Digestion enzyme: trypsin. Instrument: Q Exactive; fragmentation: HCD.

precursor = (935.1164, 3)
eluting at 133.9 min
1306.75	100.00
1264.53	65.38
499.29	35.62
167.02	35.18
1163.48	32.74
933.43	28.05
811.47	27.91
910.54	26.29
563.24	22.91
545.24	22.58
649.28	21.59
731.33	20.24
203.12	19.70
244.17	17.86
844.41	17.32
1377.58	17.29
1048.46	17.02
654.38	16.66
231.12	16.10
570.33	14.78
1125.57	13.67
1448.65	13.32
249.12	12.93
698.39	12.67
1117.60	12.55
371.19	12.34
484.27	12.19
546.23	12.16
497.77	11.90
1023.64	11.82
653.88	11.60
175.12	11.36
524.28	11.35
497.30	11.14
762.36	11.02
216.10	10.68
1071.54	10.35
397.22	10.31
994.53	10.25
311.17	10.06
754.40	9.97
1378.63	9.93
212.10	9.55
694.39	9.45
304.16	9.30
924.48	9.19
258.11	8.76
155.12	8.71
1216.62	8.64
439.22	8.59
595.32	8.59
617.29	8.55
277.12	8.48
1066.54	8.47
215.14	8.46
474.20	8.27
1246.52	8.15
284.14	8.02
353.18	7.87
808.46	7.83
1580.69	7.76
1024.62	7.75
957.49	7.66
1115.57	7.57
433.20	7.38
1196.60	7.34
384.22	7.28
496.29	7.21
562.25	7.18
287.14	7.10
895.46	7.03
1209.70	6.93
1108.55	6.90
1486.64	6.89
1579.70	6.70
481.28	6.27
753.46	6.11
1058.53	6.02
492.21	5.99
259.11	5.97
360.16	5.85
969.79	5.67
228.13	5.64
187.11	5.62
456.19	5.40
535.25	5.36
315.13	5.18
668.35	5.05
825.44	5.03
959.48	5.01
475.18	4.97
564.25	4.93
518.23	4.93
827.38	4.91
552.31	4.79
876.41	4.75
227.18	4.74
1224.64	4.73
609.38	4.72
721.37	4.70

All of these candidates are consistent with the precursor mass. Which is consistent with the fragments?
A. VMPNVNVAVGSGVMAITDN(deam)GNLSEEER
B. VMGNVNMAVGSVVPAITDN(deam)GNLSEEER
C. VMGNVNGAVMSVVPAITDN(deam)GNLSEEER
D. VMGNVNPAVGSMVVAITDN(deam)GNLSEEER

Choice A, VMPNVNVAVGSGVMAITDN(deam)GNLSEEER.

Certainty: 99%
Marked peaks: 175.12 y1 +R; 304.16 y2 +E; 433.20 y3 +E; 562.25 y4 +E; 649.28 y5 +S; 762.36 y6 +L; 876.41 y7 +N; 933.43 y8 +G; 1048.46 y9 +N(deam); 1163.48 y10 +D; 1264.53 y11 +T; 1448.65 y13 +AI; 1579.70 y14 +M; 231.12 b2 +VM; 754.40 b7; 825.44 b8 +A; 924.48 b9 +V; 1125.57 b12 +GSG; 1224.64 b13 +V; 287.14 y2-NH3; 1246.52 y11-H2O; 1108.55 b12-NH3; 203.12 a2; 228.13 int AVG; 311.17 int PNV; 524.28 int PNVNV; 595.32 int PNVNVA